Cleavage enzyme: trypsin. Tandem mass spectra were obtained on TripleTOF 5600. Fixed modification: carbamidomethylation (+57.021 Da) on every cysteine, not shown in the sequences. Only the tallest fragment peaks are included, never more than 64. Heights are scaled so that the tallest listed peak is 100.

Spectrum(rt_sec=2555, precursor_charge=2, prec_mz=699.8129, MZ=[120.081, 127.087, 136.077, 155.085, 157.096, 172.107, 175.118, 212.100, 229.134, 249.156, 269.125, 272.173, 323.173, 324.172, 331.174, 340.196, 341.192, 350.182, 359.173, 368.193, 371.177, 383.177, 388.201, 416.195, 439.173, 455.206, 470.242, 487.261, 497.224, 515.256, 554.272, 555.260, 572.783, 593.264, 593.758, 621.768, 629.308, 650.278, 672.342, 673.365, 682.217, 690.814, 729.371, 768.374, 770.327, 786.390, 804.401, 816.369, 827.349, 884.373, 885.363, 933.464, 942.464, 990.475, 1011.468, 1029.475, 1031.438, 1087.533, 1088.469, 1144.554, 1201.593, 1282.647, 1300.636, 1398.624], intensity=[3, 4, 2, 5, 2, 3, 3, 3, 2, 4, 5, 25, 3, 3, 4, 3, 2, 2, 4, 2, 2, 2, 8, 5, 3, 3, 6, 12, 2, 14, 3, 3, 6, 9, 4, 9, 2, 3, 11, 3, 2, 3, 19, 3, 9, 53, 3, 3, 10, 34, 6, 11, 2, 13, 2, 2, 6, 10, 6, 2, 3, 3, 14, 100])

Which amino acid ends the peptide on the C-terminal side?
Residue: arginine (R).

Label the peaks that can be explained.
  1398.624 parent
  786.390 y(8)-H3PO4
  884.373 y(8)
  272.173 y(2)
  729.371 y(7)-H3PO4
  515.256 b(6)
  990.475 y(10)-H3PO4
  672.342 y(6)-H3PO4
  933.464 y(9)-H3PO4
  827.349 y(7)
  1087.533 y(11)-H3PO4
  621.768 y(12)²⁺
  770.327 y(6)
  593.264 y(11)²⁺
  1088.469 y(10)
  572.783 y(12)-H3PO4²⁺
  1031.438 y(9)
  416.195 int. PGFGG
  269.125 int. GGPG
  359.173 int. GPGF
  554.272 b(7)-H2O
  439.173 y(3)
  690.814 parent-H2O²⁺
  120.081 imm F
  175.118 y(1)
  650.278 y(13)²⁺
  1201.593 y(13)-H3PO4
  157.096 b(2)
  341.192 y(3)-H3PO4
  629.308 b(8)
  1029.475 b(12)-H3PO4
  942.464 b(11)-H2O
  1144.554 y(12)-H3PO4
  350.182 b(5)-H2O
  368.193 b(5)

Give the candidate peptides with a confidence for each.
VGGPGFGGPSFS[Phospho]PR - secure

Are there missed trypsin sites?
No missed cleavages.

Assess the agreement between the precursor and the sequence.
Calc. m/z 699.8137, error -1.2 ppm.

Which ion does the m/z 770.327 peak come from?
Assignment for m/z 770.327: y(6), i.e. the last 6 residues (PSFSPR), charge 1+.

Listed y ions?
y1, y2, y3, y6, y7, y8, y9, y10, y11, y12 and y13.